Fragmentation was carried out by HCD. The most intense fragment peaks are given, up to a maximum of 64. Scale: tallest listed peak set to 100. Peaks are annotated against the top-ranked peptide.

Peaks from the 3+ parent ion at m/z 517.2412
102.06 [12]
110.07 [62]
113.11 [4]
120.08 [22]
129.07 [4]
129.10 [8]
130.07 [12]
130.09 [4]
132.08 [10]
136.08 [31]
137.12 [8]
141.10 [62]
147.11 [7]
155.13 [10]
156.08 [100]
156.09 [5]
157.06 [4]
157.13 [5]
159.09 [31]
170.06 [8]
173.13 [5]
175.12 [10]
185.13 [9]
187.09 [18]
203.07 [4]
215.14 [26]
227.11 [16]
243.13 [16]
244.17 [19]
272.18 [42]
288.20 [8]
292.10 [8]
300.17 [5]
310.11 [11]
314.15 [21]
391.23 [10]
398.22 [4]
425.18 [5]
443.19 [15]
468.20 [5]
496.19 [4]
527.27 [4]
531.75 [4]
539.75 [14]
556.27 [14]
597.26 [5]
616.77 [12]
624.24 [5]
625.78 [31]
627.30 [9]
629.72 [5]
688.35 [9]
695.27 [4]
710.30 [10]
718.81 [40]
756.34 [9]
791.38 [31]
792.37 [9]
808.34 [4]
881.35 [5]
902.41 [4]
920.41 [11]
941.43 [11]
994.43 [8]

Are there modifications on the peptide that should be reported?
Negative.

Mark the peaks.
156.08 is y1, 227.11 is y2, 314.15 is y3, 443.19 is y4, 556.27 is y5, 627.30 is y6, 756.34 is y7, 941.43 is y9, 539.75 is y10²⁺, 597.26 is y11²⁺, 625.78 is y12²⁺, 718.81 is y13²⁺, 300.17 is b2, 994.43 is b9, 425.18 is y4-H2O, 616.77 is y12-H2O²⁺, 710.30 is y13-NH3²⁺, 272.18 is a2, 157.13 is internal AL-CO, 185.13 is internal AL, 215.14 is internal LE-CO, 243.13 is internal LE, 310.11 is internal GDH, 496.19 is internal WGDH, 102.06 is Imm-E, 110.07 is Imm-H, 159.09 is Imm-W

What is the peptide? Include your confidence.
1. LWGDHGQEALESAH (0.99)

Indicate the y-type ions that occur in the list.
y1, y2, y3, y4, y5, y6, y7, y9, y10, y11, y12 and y13.

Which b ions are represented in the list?
b2 and b9.

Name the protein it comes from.
NEDD8-activating enzyme E1 regulatory subunit (NAE1, Q13564), residues 19 to 32.